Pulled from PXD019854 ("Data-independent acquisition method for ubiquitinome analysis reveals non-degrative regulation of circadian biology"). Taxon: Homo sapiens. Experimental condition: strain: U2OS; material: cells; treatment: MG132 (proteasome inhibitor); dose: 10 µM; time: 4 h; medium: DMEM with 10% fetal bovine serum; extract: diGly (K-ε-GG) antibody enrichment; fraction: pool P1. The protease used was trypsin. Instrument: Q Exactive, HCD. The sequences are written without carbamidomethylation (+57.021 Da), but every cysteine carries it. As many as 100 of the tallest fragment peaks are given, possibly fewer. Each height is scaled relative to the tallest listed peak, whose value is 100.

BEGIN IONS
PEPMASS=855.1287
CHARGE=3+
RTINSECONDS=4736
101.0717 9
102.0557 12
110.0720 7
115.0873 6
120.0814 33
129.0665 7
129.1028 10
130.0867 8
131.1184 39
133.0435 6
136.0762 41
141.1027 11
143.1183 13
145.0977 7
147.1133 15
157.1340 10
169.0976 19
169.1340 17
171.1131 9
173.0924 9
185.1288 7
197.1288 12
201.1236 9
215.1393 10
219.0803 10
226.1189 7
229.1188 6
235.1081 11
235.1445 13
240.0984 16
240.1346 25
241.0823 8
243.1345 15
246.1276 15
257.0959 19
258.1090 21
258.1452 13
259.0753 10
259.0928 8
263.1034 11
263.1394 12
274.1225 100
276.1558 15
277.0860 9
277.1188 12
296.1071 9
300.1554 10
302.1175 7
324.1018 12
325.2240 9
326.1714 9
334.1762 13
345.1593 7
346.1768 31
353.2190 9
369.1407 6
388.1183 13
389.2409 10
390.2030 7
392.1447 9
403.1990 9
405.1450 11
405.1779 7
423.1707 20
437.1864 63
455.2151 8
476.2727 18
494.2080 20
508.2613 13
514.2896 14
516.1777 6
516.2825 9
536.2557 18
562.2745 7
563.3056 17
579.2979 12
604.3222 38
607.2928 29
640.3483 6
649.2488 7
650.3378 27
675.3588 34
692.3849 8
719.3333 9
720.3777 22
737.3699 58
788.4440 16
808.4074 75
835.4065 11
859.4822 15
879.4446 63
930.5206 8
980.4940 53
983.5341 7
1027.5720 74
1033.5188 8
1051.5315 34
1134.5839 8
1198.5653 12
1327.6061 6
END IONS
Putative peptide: LEFLHK[GG]TPVEEVPAAIAPFQGR
Confidence: 0.90
Could also be: none close
Modifications: a diglycine remnant of ubiquitin on K6; Elemental formula: C118H183N31O33; Monoisotopic mass: 2562.3595 Da; Mass error: +1.9 ppm; Backbone bonds with an ion: 10 of 21; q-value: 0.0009; Source protein: Splicing factor 3B subunit 3 (SF3B3, Q15393); Protein positions: 937-958
Assignments:
- 1027.5720: y(10)
- 604.3222: y(5)
- 675.3588: y(6)
- 120.0814: imm(F)
- 788.4440: y(7)
- 859.4822: y(8)
- 243.1345: b(2)
- 514.2896: y(10)^2
- 102.0557: imm(E)
- 215.1393: a(2)
- 101.0717: imm(Q)
- 930.5206: y(9)
- 390.2030: b(3)
- 983.5341: b(7)
- 110.0720: imm(H)
- 640.3483: b(5)
Further peaks fit a co-eluting peptide: LCYVALDFEQEM[Oxidation]ATAASSSSLEK, 3+, precursor 856.06. Ions: y(1) 147.1133, b(2) 274.1225, y(2) 276.1558, y(3) 389.2409, b(3) 437.1864, y(4) 476.2727, b(4) 536.2557, y(5) 563.3056, b(5) 607.2928, y(6) 650.3378, b(6) 720.3777, y(7) 737.3699, y(8) 808.4074, b(7) 835.4065, y(9) 879.4446, y(10) 980.4940, y(11) 1051.5315, y(12) 1198.5653, y(13) 1327.6061